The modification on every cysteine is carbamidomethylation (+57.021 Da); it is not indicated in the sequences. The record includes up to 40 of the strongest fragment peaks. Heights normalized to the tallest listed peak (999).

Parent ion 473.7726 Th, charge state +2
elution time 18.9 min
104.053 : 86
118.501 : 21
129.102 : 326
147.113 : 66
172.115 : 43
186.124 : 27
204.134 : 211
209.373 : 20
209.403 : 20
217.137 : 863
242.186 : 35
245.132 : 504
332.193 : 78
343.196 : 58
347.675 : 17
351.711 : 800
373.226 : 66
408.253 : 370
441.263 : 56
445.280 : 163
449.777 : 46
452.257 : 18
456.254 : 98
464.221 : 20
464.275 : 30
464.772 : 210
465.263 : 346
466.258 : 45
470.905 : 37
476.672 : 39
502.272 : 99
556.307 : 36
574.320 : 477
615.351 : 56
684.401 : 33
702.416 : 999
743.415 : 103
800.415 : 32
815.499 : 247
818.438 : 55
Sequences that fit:
1) MLKELQGK (firm)
Chemical formula: C41H75N11O12S | Calculated monoisotopic mass: 945.5317 Da | Precursor error: -1.2 ppm | Matched intensity: 91% | Measured neutral mass: 945.531 Da | Residues the ladder does not order: none
Annotated peaks: 702.416 is y6 | 217.137 is a2 | 351.711 is y6^2 | 245.132 is b2 | 574.320 is y5 | 408.253 is y7^2 | 465.263 is parent-NH3^2 | 129.102 is y1-H2O | 815.499 is y7 | 204.134 is y2 | 464.772 is parent-H2O^2 | 445.280 is y4 | 743.415 is b6 | 502.272 is b4 | 104.053 is Imm-M | 332.193 is y3 | 147.113 is y1 | 373.226 is b3 | 343.196 is y6-NH3^2 | 615.351 is b5 | 556.307 is y5-H2O | 242.186 is internal-LK | 684.401 is y6-H2O | 186.124 is y2-H2O

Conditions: Sample conditions: run type: standard. Which fragmentation method? HCD. These are synthetic peptides, not a digest.